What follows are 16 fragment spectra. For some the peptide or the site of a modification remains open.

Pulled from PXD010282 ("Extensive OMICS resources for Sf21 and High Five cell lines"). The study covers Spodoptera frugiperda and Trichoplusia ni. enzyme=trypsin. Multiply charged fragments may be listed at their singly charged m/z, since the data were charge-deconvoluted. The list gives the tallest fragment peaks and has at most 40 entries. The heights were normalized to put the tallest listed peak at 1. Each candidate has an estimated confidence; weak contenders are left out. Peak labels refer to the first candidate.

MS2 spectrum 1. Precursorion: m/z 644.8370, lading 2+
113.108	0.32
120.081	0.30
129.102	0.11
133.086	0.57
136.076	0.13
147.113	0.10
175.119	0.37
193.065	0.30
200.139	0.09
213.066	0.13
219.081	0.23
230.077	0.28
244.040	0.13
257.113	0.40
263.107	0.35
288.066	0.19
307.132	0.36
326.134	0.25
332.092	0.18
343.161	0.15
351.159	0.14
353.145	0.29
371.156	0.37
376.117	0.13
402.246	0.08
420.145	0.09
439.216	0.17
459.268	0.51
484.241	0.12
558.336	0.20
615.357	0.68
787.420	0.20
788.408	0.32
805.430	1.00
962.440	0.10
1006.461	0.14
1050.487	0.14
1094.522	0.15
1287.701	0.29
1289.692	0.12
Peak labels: none made
Candidate sequences: unidentified

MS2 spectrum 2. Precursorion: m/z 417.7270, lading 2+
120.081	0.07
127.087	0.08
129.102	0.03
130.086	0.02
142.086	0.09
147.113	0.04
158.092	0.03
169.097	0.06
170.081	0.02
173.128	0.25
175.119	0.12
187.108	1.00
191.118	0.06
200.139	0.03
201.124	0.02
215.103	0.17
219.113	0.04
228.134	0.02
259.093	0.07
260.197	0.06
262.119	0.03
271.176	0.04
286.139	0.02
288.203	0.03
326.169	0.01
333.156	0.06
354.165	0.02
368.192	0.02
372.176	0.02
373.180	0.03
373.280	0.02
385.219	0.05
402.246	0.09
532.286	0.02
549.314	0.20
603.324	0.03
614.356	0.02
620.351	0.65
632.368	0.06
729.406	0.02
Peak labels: {"y1": 175.119, "y2": 288.203, "y3": 402.246, "y4": 549.314, "y5": 620.351, "b2": 215.103, "b3": 286.139, "y1-NH3": 158.092, "y2-NH3": 271.176, "y3-NH3": 385.219, "y4-NH3": 532.286, "y5-NH3": 603.324, "a2": 187.108, "int AF-CO": 191.118, "int NL-CO": 200.139, "int AF": 219.113, "int NL": 228.134, "int FN": 262.119, "int AFN": 333.156, "Imm-F": 120.081}
Candidate sequences:
1) DVAFNLR: 0.85
Backbone bonds with an ion: 5 of 6; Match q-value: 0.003

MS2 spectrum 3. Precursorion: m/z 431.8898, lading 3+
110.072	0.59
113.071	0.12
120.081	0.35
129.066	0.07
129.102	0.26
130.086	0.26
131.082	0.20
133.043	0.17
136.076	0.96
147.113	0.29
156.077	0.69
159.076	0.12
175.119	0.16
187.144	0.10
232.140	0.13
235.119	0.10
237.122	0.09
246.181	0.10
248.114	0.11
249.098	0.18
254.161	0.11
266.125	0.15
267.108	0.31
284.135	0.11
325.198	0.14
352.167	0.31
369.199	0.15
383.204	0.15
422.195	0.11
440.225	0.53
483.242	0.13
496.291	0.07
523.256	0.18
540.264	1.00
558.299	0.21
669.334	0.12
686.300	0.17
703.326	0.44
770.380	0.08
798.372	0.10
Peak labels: none made
Candidate sequences: no peptide assigned

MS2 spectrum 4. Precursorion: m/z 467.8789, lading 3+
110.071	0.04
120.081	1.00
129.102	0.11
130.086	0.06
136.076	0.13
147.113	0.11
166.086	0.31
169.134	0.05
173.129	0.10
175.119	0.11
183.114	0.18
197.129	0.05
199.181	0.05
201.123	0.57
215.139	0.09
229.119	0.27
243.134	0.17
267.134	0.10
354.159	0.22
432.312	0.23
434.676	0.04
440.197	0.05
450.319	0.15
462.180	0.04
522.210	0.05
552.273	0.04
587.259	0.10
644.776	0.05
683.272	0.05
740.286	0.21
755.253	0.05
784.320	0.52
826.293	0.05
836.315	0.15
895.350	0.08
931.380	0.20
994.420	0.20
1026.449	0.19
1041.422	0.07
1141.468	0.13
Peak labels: none made
Candidate sequences: no confident match

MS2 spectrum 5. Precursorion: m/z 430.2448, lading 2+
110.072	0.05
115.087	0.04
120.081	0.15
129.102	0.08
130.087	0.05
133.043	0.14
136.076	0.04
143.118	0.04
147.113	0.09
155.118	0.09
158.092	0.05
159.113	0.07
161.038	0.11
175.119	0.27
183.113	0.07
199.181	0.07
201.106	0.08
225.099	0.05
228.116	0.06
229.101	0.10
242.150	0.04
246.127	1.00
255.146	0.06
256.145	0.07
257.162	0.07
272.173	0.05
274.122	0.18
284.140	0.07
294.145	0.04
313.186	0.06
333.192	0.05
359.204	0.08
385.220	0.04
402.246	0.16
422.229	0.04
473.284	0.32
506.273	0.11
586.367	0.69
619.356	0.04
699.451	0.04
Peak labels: {"y1": 175.119, "y4": 402.246, "y5": 473.284, "y6": 586.367, "y7": 699.451, "b2": 274.122, "y1-NH3": 158.092, "y2-NH3": 257.162, "y4-NH3": 385.220, "a1": 133.043, "a2": 246.127, "int LAG": 242.150, "int LAGA": 313.186}
Candidate sequences:
1) C(cam)ILAGAVR: 0.95
Backbone bonds with an ion: 5 of 7; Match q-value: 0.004

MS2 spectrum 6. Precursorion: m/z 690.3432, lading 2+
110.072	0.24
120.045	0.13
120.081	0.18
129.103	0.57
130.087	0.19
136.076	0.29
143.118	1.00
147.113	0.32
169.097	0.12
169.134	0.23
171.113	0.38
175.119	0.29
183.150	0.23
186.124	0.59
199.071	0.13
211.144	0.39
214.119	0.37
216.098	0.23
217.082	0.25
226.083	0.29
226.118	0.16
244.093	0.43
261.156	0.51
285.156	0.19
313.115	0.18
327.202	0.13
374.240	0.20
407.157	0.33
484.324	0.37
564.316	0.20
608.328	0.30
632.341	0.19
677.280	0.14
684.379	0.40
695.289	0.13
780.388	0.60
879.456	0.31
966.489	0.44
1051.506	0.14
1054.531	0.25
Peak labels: none made
Candidate sequences: no confident match

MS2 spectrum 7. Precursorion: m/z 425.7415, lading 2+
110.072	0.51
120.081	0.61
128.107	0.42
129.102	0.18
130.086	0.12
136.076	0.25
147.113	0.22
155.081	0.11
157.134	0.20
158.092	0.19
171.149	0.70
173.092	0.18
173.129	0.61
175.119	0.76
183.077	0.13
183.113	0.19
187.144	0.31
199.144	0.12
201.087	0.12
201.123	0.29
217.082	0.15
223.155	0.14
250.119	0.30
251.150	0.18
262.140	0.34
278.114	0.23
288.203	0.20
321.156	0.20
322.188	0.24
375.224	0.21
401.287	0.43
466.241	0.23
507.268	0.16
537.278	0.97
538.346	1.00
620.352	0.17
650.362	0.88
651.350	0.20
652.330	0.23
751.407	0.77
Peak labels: {"y1": 175.119, "y3": 466.241, "y4": 537.278, "y5": 650.362, "y6": 751.407, "b2": 201.123, "y1-NH3": 158.092, "y2-NH3": 321.156, "b2-H2O": 183.113, "a2": 173.129, "Imm-Y": 136.076}
Candidate sequences:
1) VTLAQYR: 0.95
Backbone bonds with an ion: 5 of 6; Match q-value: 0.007

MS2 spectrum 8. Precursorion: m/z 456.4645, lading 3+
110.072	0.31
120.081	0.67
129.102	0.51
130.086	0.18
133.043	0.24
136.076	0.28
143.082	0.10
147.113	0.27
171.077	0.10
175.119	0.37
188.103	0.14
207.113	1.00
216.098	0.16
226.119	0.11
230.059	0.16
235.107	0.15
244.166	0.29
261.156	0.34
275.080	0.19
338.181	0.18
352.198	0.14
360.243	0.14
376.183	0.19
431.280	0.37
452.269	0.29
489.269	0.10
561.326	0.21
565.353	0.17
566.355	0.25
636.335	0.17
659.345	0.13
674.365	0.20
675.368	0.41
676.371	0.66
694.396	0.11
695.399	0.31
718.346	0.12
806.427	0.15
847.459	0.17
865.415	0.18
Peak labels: none made
Candidate sequences: none found

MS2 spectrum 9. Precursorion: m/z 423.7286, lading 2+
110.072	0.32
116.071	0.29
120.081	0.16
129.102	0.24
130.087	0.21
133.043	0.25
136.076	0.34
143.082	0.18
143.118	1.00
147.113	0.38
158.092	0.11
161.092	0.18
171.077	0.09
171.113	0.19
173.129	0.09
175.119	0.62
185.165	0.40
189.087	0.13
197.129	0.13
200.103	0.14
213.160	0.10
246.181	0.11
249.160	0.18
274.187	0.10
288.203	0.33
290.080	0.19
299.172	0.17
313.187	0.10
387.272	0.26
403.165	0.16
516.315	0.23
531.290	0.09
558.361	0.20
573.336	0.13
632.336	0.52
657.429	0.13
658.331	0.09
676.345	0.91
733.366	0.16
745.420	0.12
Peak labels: {"y1": 175.119, "y2": 274.187, "y3": 387.272, "y4": 516.315, "y5": 676.345, "b2": 171.113, "y1-NH3": 158.092, "y5-H2O": 658.331, "a2": 143.118, "int C(cam)EL": 403.165, "Imm-C(cam)": 133.043}
Candidate sequences:
1) AVC(cam)ELVR: 0.90
Backbone bonds with an ion: 5 of 6; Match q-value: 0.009

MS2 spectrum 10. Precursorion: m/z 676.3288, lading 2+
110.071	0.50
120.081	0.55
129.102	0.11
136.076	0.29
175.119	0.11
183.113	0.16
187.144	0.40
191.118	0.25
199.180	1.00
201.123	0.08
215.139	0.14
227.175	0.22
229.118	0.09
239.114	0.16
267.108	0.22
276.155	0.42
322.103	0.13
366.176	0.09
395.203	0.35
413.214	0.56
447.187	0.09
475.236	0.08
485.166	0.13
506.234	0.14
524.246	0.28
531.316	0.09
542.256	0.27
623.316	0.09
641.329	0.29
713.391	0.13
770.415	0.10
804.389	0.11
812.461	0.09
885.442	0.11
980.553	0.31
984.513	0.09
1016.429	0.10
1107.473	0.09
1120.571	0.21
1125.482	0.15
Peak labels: none made
Candidate sequences: unassigned

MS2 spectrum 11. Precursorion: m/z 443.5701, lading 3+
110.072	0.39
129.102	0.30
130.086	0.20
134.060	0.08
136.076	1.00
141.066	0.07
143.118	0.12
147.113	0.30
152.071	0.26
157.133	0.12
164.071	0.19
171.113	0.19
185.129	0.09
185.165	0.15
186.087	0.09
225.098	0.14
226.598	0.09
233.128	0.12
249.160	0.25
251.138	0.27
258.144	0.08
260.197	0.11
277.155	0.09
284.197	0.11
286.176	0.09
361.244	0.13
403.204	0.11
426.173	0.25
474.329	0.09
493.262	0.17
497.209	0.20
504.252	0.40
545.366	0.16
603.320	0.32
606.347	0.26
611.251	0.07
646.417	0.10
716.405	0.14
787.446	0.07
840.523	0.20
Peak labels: {"y1": 147.113, "y2": 260.197, "y3": 361.244, "y4": 474.329, "y5": 545.366, "y6": 646.417, "b2": 225.098, "b4": 426.173, "b5": 497.209, "b6": 611.251, "y1-H2O": 129.102, "y1-NH3": 130.086, "int TAL": 286.176, "Imm-H": 110.072}
Candidate sequences:
1) HSSNANATALTLK isolated at M+1: 0.90
Backbone bonds with an ion: 10 of 12

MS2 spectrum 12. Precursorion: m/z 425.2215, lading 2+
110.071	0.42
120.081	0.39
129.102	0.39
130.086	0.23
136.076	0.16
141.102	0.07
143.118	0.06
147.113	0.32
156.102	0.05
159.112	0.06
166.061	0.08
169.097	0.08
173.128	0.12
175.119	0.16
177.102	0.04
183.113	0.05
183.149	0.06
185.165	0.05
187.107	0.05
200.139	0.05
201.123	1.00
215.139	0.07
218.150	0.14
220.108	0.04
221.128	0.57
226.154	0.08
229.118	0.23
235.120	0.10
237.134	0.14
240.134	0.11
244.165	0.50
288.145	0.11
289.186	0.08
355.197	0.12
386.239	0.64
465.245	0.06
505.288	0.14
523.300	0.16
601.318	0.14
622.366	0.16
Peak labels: {"y1": 147.113, "y2": 244.165, "y5": 601.318, "y1-H2O": 129.102, "y1-NH3": 130.086, "y2-H2O": 226.154, "y3-H2O": 355.197, "a2": 221.128, "Imm-F": 120.081}
Candidate sequences:
1) TFDIEPK: 0.65

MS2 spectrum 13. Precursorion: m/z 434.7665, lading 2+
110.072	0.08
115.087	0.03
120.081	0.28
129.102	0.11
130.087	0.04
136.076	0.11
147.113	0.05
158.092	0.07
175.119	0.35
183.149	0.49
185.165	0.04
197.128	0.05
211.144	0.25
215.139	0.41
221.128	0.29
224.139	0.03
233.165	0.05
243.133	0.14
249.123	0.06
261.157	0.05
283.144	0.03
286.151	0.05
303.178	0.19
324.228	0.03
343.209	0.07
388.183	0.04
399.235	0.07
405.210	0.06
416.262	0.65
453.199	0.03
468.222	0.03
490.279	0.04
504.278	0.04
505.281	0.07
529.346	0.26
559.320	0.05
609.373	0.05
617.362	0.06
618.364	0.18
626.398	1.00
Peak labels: {"y1": 175.119, "y3": 303.178, "y4": 416.262, "y5": 529.346, "y6": 626.398, "b2": 243.133, "y1-NH3": 158.092, "y3-NH3": 286.151, "y4-NH3": 399.235, "y6-NH3": 609.373, "a2": 215.139, "int PI-CO": 183.149, "int PI": 211.144, "int PII": 324.228}
Candidate sequences:
1) IEPIIGAR: 0.90
Backbone bonds with an ion: 5 of 7; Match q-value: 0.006

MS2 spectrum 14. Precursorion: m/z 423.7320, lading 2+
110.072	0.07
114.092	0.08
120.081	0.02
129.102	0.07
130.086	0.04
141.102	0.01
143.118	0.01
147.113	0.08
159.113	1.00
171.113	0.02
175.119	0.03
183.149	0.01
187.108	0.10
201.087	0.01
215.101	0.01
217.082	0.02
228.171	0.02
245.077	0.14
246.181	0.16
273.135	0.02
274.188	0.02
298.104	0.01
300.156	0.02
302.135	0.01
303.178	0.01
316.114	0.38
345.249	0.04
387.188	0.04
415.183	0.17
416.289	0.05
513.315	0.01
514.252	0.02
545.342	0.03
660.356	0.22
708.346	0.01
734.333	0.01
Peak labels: {"y1": 147.113, "y2": 246.181, "y3": 345.249, "y4": 416.289, "y6": 660.356, "b2": 187.108, "b3": 302.135, "y1-H2O": 129.102, "y1-NH3": 130.086, "y2-H2O": 228.171, "a2": 159.113, "int AV-CO": 143.118, "int AV": 171.113, "int EA": 201.087, "int VD": 215.101, "int DE-CO": 217.082, "int DE": 245.077, "int DEA-H2O": 298.104, "int EAV": 300.156, "int DEA": 316.114, "int VDEA": 415.183}
Candidate sequences:
1) SVDEAVVK: 0.90
Backbone bonds with an ion: 6 of 7; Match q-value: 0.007

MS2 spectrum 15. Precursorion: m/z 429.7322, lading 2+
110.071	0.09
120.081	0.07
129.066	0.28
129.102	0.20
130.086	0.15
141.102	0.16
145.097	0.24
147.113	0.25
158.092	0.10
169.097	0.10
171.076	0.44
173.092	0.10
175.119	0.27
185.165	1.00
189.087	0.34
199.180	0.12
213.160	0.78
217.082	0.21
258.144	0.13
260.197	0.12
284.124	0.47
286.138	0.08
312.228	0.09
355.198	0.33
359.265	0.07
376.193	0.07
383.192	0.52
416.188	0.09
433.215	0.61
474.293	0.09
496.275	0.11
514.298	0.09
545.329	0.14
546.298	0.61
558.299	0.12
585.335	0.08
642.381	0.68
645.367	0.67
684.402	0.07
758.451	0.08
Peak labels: {"y1": 147.113, "y2": 260.197, "y3": 359.265, "y4": 474.293, "y5": 545.329, "y6": 642.381, "b2": 217.082, "y1-H2O": 129.102, "y1-NH3": 130.086, "a2": 189.087, "a3": 286.138, "int DPA": 284.124, "int PADV": 383.192, "int PADVI": 496.275}
Candidate sequences:
1) TDPADVIK: 0.98
Backbone bonds with an ion: 6 of 7; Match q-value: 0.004

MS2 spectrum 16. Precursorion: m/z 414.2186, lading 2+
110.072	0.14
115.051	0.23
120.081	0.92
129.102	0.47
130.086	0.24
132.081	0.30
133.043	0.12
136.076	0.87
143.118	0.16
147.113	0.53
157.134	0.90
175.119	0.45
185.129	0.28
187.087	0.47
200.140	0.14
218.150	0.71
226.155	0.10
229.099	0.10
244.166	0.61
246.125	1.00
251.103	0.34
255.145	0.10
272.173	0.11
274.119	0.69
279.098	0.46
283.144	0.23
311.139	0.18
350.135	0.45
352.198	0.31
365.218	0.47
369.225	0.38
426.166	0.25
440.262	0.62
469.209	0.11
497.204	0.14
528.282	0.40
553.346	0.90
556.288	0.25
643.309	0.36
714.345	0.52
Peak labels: {"y1": 147.113, "y2": 218.150, "y3": 365.218, "y4": 528.282, "y5": 643.309, "y6": 714.345, "b2": 185.129, "y1-H2O": 129.102, "y1-NH3": 130.086, "y2-H2O": 200.140, "a2": 157.134, "int ADY": 350.135, "int DYF": 426.166, "int ADYF": 497.204, "Imm-F": 120.081, "Imm-Y": 136.076}
Candidate sequences:
1) LADYFAK: 0.98
Backbone bonds with an ion: 6 of 6; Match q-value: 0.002